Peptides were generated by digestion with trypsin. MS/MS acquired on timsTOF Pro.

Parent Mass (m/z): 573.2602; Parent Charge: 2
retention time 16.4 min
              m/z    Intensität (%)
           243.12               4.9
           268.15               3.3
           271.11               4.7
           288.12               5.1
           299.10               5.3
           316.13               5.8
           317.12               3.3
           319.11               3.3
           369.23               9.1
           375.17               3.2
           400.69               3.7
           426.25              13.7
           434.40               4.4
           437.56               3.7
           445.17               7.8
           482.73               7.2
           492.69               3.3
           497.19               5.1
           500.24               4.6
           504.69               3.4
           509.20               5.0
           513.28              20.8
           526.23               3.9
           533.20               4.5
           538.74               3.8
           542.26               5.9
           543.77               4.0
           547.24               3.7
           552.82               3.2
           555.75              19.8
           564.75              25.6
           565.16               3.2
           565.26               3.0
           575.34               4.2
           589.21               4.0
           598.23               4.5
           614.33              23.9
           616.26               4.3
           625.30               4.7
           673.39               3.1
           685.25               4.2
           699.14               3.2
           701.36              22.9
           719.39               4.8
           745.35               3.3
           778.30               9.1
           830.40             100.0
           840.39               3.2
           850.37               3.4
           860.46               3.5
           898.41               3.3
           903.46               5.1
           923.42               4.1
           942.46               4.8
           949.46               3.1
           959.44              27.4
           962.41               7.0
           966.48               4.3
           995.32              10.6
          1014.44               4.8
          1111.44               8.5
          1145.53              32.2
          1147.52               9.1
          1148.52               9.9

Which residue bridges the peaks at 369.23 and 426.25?
Gap 57.02: glycine (G), residue mass 57.02.

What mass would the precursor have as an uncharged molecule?
Taking the proton mass 1.00728 off the m/z and then multiplying by 2 gives 1144.506 Da.

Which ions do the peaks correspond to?
y8 830.40 | parent 1145.53 | y9 959.44 | parent-NH3 2+ 564.75 | y6 614.33 | y7 701.36 | y5 513.28 | y4 426.25 | y3 369.23 | b3 445.17 | b2 316.13

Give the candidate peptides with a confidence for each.
WEESTSGPPR, 0.90

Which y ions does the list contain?
y3, y4, y5, y6, y7, y8 and y9.

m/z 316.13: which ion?
Ion b2 is the peak at m/z 316.13: the first 2 residues (WE), charge 1+.

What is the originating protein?
PadR family transcriptional regulator (BKM63_02285, A0A1B2U0Y4), residues 66 to 75.